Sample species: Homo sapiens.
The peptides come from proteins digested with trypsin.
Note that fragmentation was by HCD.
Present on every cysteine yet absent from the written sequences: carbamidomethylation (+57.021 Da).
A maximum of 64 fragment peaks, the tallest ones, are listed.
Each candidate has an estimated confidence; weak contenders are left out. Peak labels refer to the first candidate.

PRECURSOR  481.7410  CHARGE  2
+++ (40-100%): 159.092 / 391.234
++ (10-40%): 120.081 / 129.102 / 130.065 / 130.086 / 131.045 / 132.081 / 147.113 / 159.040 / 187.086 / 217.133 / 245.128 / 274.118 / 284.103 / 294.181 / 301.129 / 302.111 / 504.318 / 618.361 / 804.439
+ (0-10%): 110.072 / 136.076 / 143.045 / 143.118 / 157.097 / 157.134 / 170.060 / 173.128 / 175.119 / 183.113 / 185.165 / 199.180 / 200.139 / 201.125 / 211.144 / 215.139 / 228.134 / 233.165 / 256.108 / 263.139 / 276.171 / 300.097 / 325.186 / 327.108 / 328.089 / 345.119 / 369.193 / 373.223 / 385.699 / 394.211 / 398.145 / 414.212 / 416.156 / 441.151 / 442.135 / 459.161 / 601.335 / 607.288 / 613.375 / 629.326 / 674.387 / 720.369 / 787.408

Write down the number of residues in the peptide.
It has 7 residues.

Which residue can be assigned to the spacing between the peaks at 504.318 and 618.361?
The residue mass of asparagine (N) is 114.043, which matches the gap of 114.043.

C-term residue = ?
K, that is, lysine.

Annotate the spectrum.
147.113 → y1 +K
294.181 → y2 +F
391.234 → y3 +P
504.318 → y4 +I
618.361 → y5 +N
804.439 → y6 +W
159.040 → b1 +[+43.0058]-D
345.119 → b2 +W
459.161 → b3 +N
129.102 → y1-H2O
130.086 → y1-NH3
276.171 → y2-H2O
373.223 → y3-H2O
601.335 → y5-NH3
787.408 → y6-NH3
394.211 → y6-NH3²⁺
327.108 → b2-H2O
441.151 → b3-H2O
442.135 → b3-NH3
131.045 → a1
200.139 → internal NI-CO
211.144 → internal IP
217.133 → internal PF-CO
228.134 → internal NI
245.128 → internal PF
301.129 → internal WN
325.186 → internal NIP
414.212 → internal WNI
120.081 → imm. F
159.092 → imm. W

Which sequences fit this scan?
[+43.0058]-DWNIPFK, probability 0.99

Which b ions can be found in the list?
b1, b2 and b3.

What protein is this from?
MKI67 FHA domain-interacting nucleolar phosphoprotein (NIFK, Q9BYG3), residues 133 to 139.

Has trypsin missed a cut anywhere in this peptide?
No site was missed.